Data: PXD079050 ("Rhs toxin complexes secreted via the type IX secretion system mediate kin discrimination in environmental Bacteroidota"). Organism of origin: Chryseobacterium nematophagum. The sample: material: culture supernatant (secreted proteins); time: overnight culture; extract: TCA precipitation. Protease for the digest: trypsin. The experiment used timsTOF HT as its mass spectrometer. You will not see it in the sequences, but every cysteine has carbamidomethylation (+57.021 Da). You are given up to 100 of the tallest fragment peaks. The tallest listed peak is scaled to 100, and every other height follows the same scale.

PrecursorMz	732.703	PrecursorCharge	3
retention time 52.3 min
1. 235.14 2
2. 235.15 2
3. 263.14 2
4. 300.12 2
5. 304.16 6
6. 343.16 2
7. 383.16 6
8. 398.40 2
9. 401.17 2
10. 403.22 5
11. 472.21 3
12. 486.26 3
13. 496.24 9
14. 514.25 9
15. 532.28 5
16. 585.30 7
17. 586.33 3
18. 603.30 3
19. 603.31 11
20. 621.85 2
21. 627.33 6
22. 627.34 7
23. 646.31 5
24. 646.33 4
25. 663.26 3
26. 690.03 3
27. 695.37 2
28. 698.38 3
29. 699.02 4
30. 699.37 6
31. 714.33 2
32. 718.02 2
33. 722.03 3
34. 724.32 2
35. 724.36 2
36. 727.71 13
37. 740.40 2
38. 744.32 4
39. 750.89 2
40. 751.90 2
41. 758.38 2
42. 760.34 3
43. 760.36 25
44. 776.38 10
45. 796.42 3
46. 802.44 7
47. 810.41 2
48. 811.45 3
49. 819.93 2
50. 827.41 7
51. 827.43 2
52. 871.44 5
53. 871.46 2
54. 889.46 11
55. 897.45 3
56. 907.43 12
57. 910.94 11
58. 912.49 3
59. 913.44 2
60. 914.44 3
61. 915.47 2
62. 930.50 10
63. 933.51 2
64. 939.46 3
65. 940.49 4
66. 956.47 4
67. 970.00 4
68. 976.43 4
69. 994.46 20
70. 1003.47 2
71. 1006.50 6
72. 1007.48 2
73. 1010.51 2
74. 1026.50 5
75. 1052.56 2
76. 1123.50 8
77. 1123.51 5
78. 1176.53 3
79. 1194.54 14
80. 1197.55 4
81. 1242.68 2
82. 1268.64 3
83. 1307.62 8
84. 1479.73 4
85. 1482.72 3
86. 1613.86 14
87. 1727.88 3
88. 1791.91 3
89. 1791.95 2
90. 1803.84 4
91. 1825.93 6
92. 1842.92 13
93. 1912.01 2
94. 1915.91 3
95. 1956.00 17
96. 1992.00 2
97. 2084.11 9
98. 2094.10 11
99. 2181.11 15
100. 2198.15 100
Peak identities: a2 235.14; y2 304.16; int. NEV 343.16; int. PSDT 401.17; y3 403.22; int. PSDTI 514.25; y4 532.28; y5 646.31; b7-H2O 758.38; y6 760.36; b7 776.38; b8-H2O 871.46; b8 889.46; y7 907.43; y16++ 910.94; y8 994.46; y9 1123.50; y10-H2O 1176.53; y10 1194.54; y11 1307.62; y16-NH3 1803.84; y17-H2O 1915.91
Possible sequences: {"VYLPSDTIIAESFNNEVER": 0.99}
Molecular formula: C97H150N24O34
Theoretical neutral mass: 2195.0746 Da
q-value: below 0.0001
Species: Chryseobacterium nematophagum
Neutral mass: 2195.087 Da